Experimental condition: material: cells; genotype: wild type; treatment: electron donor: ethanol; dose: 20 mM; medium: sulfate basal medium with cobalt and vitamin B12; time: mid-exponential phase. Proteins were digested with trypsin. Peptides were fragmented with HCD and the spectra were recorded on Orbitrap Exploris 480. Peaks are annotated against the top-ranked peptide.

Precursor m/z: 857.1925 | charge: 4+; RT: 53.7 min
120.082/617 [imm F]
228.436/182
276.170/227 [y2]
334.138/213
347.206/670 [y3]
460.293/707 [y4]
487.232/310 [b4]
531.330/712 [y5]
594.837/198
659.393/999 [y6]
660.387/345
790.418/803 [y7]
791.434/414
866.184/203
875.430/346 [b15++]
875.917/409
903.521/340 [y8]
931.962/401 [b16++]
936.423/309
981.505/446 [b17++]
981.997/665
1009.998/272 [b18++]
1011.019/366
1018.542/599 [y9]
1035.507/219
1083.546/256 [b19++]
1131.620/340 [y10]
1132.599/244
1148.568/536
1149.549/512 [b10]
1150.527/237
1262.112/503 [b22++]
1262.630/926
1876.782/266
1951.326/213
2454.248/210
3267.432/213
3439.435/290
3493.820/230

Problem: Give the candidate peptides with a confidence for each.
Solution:
1. DSQRPFGFVDEKTNQIVGFEIDLMQALATR, high, 99%

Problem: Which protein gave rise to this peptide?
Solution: Amino acid ABC transporter substrate-binding protein (C3Y92_19265, A0A4P6HPM8, Solidesulfovibrio carbinolicus), residues 42 to 71.

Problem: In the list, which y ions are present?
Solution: y2, y3, y4, y5, y6, y7, y8, y9 and y10.